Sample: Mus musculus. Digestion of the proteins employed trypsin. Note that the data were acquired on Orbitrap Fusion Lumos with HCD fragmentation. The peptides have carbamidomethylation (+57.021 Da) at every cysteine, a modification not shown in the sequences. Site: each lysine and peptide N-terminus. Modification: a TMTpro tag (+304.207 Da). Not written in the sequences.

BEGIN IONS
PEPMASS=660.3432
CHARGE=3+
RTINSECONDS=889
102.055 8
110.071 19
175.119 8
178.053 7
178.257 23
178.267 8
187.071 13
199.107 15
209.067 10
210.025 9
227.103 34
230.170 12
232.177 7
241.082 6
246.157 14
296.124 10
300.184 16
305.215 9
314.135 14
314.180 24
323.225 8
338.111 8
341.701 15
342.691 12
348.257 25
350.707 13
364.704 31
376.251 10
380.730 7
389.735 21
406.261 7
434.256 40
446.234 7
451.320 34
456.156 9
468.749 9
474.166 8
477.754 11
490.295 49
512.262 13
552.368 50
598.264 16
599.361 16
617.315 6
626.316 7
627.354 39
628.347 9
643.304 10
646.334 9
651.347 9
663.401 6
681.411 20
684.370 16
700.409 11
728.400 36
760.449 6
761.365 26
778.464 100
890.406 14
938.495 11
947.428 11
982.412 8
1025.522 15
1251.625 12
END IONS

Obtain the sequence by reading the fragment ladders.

Given a precursor m/z of 660.3432 and a charge of 3+, the neutral mass equals 1978.008 Da.

y series, reading in from the C-terminus, initial value water plus a proton (19.018):
y1 451.320: +432.302 = K(+304.21)
y2 552.368: +101.048 = T
y3 681.411: +129.043 = E
y4 778.464: +97.053 = P
y5 938.495: +160.031 = C(+57.02)
y6 1025.522: +87.027 = S
y8 1251.625: +226.103 = maybe E + P; order not shown
From the final y ion to the full peptide (MH+): 727.39 = a gap, left open

Starting from a proton (1.007), the b series reads from the N-terminus:
b1 376.251: +375.244 = A with the terminal +304.21
b2 490.295: +114.044 = N
b3 627.354: +137.059 = H
b4 728.400: +101.046 = T

Result: ANHT[226.103 Da]SCPETK, incomplete where a mass is shown.

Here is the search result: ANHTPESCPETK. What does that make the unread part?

226.103 = PE (calculated 226.095)
Whole peptide: calculated 1978.008 Da, measured 1978.008.

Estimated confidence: 99%
What each peak is:
y_1	451.320
y_2	552.368
y_3	681.411
y_4	778.464
y_4^2	389.735
y_5	938.495
y_6	1025.522
y_8	1251.625
y_8^2	626.316
b_1	376.251
b_2	490.295
b_3	627.354
b_3^2	314.180
b_4	728.400
b_4^2	364.704
b_6^2	477.754
y_3-H2O	663.401
y_4-H2O	760.449
y_4-H2O^2	380.730
y_8-H2O^2	617.315
b_6-H2O^2	468.749
b_7-H2O^2	512.262
a_1	348.257
a_3	599.361
a_4	700.409
int TP	199.107
int PE	227.103
int PES-H2O	296.124
int PES	314.135
int PESC	474.166
imm E	102.055
imm H	110.071
cleaved tag	305.215